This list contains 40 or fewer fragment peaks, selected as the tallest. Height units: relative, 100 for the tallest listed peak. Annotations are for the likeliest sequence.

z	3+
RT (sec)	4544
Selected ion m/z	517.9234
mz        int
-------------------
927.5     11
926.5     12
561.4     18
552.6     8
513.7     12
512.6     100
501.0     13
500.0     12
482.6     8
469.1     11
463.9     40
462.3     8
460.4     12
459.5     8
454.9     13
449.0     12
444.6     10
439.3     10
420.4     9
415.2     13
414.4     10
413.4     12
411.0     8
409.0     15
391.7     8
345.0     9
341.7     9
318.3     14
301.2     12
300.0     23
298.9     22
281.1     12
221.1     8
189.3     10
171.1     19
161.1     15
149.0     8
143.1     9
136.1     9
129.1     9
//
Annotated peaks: 189.3 (b(2)) | 318.3 (b(3)) | 413.4 (b(4)-H2O) | 463.9 (y(8)-H3PO4^2 or y(7)^2) | 469.1 (b(9)-H3PO4^2) | 552.6 (y(9)-H2O^2) | 561.4 (y(9)^2)
Call: STELPPIDT(ph)RQSK
Confidence: more likely than not
Next best: STELPPIDTRQS(ph)K - less likely
These differ only in where the modification sits.
From protein: HMG2-induced ER-remodeling protein 1 (HER1, Q12276); Residues: 200-212; Organism: Saccharomyces cerevisiae

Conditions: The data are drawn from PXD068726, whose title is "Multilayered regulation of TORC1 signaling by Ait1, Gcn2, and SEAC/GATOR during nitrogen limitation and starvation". Source species: Saccharomyces cerevisiae. The digestion used trypsin. Run on Orbitrap Fusion Lumos. The fragment scans are low resolution (about ±0.5 m/z).